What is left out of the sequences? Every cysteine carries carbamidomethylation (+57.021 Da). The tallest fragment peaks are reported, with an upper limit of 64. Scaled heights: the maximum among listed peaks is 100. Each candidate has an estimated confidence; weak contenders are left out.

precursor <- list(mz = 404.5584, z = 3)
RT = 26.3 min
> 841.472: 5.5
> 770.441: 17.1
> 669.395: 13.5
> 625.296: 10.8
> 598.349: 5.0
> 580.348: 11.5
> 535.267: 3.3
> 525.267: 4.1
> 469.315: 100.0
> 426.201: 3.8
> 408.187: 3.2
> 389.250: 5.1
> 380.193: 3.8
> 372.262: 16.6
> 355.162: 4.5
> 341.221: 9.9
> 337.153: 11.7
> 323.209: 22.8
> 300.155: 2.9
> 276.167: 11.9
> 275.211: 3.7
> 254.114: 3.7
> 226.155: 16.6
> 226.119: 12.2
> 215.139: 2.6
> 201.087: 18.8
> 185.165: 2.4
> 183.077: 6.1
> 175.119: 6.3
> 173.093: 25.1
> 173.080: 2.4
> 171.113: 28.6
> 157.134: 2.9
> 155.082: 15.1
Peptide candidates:
#1 GLEAATAEPPKK - secure, 99%
PTMs: none | Elemental formula: C53H90N14O18 | Calculated monoisotopic mass: 1210.6558 Da | Mass error: -2.0 ppm | Share of listed intensity explained: 74% | Cleavages seen: 8 of 11 | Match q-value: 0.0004 | Measured neutral mass: 1210.653 Da | Order not fixed by the main ion series: G1-L2, A7-E8
Explained peaks:
155.082	internal AT-18
171.113	b2
173.093	internal AT
183.077	internal EA-18
201.087	internal EA
226.155	internal PK
275.211	y2
300.155	b3
323.209	internal PPK
372.262	y3
469.315	y4
525.267	b6-18
580.348	y5-18
669.395	y6
770.441	y7
841.472	y8

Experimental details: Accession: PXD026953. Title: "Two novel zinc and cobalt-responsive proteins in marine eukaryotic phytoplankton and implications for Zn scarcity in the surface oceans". Conditions of this sample: organism: Thalassiosira pseudonana; strain: CCMP1335; material: whole cells; treatment: cobalt added (no zinc); time: log phase; medium: EDTA-buffered trace metal seawater medium. Digestion of the proteins employed trypsin. Tandem mass spectra were obtained on Q Exactive.